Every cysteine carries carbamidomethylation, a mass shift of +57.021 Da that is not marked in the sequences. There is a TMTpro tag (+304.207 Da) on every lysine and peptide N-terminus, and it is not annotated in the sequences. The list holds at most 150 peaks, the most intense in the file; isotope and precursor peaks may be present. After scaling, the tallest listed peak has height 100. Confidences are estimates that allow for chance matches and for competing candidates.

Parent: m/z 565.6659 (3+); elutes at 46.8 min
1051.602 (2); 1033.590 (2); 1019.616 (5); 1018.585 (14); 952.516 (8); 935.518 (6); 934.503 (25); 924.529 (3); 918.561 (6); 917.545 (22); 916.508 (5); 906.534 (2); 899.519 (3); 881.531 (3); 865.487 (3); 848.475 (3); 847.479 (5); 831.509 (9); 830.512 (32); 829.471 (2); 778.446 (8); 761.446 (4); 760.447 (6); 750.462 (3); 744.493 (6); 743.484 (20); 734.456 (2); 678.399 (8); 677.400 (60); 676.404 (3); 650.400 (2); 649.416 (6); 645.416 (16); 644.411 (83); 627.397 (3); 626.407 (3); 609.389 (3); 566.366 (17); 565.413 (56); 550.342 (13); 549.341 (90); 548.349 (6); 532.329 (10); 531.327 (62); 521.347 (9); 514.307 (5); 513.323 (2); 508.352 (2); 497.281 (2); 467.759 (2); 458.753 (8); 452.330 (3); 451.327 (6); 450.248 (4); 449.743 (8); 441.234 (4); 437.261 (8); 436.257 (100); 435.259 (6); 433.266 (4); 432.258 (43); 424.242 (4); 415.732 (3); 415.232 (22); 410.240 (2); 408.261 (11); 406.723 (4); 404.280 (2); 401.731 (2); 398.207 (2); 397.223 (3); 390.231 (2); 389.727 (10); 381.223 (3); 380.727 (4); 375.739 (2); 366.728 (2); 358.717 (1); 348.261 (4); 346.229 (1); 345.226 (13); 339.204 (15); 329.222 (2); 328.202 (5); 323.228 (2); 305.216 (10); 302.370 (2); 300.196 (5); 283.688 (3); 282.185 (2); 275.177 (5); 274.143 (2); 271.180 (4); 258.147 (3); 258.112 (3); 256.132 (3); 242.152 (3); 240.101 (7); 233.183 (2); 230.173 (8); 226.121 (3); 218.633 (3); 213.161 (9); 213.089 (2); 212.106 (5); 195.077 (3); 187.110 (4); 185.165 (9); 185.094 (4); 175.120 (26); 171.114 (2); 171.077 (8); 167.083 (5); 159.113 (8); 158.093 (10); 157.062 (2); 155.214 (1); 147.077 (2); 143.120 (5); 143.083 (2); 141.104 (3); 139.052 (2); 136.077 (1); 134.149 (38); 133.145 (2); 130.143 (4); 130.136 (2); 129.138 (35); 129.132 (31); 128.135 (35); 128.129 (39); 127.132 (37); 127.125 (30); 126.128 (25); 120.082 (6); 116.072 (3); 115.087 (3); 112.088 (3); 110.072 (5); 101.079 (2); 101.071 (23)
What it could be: {"MLQTSSVLVSGLR": "99%"}
Molecular formula: C67[13C]7H132N18[15N]2O22S | Calculated mass: 1693.9721 Da | Error: +2.2 ppm | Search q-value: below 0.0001
Marked peaks: 175.120 [y1], 345.226 [y3], 432.258 [y4], 531.327 [y5], 644.411 [y6], 743.484 [y7], 830.512 [y8], 917.545 [y9], 1018.585 [y10], 436.257 [b1], 549.341 [b2], 677.400 [b3], 778.446 [b4], 865.487 [b5], 952.516 [b6], 158.093 [y1-NH3], 271.180 [y2-NH3], 328.202 [y3-NH3], 415.232 [y4-NH3], 626.407 [y6-H2O], 934.503 [b6-H2O], 408.261 [a1], 521.347 [a2], 143.120 [internal GL-CO], 159.113 [internal SV-CO], 171.114 [internal GL], 185.165 [internal VL-CO], 187.110 [internal SV], 213.161 [internal VL], 242.152 [internal LQ], 256.132 [internal SSV-H2O], 258.147 [internal SGL], 274.143 [internal SSV], 282.185 [internal SVL-H2O], 300.196 [internal SVL], 101.071 [immonium Q], 112.088 [immonium R-NH3], 305.216 [intact tag], 126.128 [tag reporter], 127.125 [tag reporter], 127.132 [tag reporter], 128.129 [tag reporter], 128.135 [tag reporter], 129.132 [tag reporter], 129.138 [tag reporter], 130.136 [tag reporter], 130.143 [tag reporter], 133.145 [tag reporter], 134.149 [tag reporter], 346.229 [y3 iso1], 433.266 [y4 iso1], 437.261 [b1 iso1], 532.329 [y5 iso1], 550.342 [b2 iso1], 645.416 [y6 iso1], 678.399 [b3 iso1], 744.493 [y7 iso1], 831.509 [y8 iso1]

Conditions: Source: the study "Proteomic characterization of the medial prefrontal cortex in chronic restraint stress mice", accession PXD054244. organism=Mus musculus. Sample conditions: material: medial prefrontal cortex. The proteins underwent trypsin digestion. Acquisition instrument: Orbitrap Fusion Lumos.